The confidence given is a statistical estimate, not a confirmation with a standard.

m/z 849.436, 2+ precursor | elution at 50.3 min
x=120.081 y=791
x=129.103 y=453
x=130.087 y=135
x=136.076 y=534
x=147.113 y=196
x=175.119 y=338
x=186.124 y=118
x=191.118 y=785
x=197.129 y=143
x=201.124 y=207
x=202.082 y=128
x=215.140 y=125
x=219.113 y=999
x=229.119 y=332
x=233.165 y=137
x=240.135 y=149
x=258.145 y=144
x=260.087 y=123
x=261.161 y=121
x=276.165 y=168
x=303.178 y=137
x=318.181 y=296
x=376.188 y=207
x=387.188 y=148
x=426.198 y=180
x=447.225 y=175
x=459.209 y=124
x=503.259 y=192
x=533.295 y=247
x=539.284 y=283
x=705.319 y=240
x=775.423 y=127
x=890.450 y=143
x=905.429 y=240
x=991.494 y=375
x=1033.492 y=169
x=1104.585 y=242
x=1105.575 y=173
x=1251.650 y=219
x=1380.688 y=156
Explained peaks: 120.081 = immonium F, 129.103 = y1-18, 130.087 = y1-17, 147.113 = y1, 191.118 = a2, 197.129 = internal LT-18, 201.124 = internal VE-28, 215.140 = internal LT, 219.113 = b2, 229.119 = internal VE, 233.165 = internal FL-28, 258.145 = y2-18, 261.161 = internal FL, 318.181 = b3, 376.188 = internal FVE, 387.188 = y3-18, 447.225 = b4, 459.209 = internal LTDE, 533.295 = y4, 775.423 = y6, 890.450 = y7, 991.494 = y8, 1104.585 = y9, 1251.650 = y10, 1380.688 = y11
Putative IDs:
  AFVEFLTDEIKEEK (0.99)
Chemical formula: C78H120N16O26
Theoretical neutral mass: 1696.8560 Da
Bond coverage: 9 of 13
Neutral mass: 1696.857 Da

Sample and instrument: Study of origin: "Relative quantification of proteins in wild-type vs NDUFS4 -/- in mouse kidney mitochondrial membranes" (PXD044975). Organism(s): Mus musculus. Digest: trypsin. Data were collected with HCD fragmentation on Q Exactive HF.